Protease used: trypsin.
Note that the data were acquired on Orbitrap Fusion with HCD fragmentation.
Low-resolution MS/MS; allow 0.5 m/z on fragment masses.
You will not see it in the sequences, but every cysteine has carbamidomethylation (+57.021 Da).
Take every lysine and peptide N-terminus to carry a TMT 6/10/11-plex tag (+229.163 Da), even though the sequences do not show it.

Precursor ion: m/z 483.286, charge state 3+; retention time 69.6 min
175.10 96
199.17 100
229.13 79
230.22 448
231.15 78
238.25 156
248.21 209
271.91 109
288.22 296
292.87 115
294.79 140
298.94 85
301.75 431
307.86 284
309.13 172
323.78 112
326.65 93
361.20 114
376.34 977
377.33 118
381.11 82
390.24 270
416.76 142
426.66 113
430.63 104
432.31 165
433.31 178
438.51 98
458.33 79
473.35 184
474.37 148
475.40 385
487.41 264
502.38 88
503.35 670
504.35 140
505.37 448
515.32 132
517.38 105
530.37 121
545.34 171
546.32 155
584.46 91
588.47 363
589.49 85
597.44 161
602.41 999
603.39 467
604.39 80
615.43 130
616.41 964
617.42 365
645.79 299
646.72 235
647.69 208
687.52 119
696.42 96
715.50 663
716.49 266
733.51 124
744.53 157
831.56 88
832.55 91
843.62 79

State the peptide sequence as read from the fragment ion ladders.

The precursor sits at m/z 483.286 with charge 3+, so the neutral mass is 1446.836 Da.

Starting from water plus a proton (19.018), the y series reads from the C-terminus:
y1 376.34: +357.32 = K(+229.16)
y2 505.37: +129.03 = E
y3 602.41: +97.04 = P
y4 733.51: +131.10 = M
y5 832.55: +99.04 = V
Step from the last y ion to MH+: 615.29 = a gap of unknown composition

The b series is read from the N-terminus and starts from a proton (1.007):
b1 390.24: +389.23 = C(+57.02) with the terminal +229.16
b2 503.35: +113.11 = L/I
b3 616.41: +113.06 = L/I
b4 715.50: +99.09 = V

The spectrum is assigned to CIIVMPEK, calculated mass 1446.834 Da. Telling L from I takes more than these masses.

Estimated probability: 99%
Labelled peaks: 602.41 [y3], 376.34 [y1], 616.41 [b3], 503.35 [b2], 715.50 [b4], 603.39 [y3 M+1], 505.37 [y2], 301.75 [y3^2], 475.40 [a2], 617.42 [b3 M+1], 588.47 [a3], 390.24 [b1], 716.49 [b4 M+1], 473.35 [y6^2], 416.76 [y5^2], 504.35 [b2 M+1], 733.51 [y4], 377.33 [y1 M+1], 832.55 [y5], 584.46 [y3-18]